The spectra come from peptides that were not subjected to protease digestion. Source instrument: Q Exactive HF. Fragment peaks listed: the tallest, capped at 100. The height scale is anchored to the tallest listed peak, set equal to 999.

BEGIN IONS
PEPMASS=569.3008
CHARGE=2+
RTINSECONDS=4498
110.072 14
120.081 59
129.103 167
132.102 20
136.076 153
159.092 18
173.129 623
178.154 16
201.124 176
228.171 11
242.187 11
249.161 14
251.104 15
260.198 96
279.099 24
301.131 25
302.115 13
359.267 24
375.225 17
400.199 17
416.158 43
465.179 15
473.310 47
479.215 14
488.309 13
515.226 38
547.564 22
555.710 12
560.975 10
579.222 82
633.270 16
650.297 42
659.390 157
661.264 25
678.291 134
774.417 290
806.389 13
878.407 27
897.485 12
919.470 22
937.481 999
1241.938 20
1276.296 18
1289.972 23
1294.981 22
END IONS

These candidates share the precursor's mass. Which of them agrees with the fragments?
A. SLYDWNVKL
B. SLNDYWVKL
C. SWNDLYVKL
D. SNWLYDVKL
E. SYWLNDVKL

Candidate A: SLYDWNVKL. Tally of matched b and y ions: 10 for A, 6 for B, 4 for C, 4 for D and 5 for E.

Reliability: 99%
Fragment annotation:
ion	m/z
y(1)	132.102
y(2)	260.198
y(3)	359.267
y(4)	473.310
y(5)	659.390
y(6)	774.417
y(7)	937.481
b(2)	201.124
b(4)	479.215
b(7)	878.407
y(2)-H2O	242.187
y(7)-H2O	919.470
a(2)	173.129
VK internal	228.171
YD-CO internal	251.104
YD internal	279.099
WN internal	301.131
DW internal	302.115
WNV internal	400.199
DWN internal	416.158
YDW internal	465.179
DWNV internal	515.226
YDWN internal	579.222
immonium Y	136.076
immonium W	159.092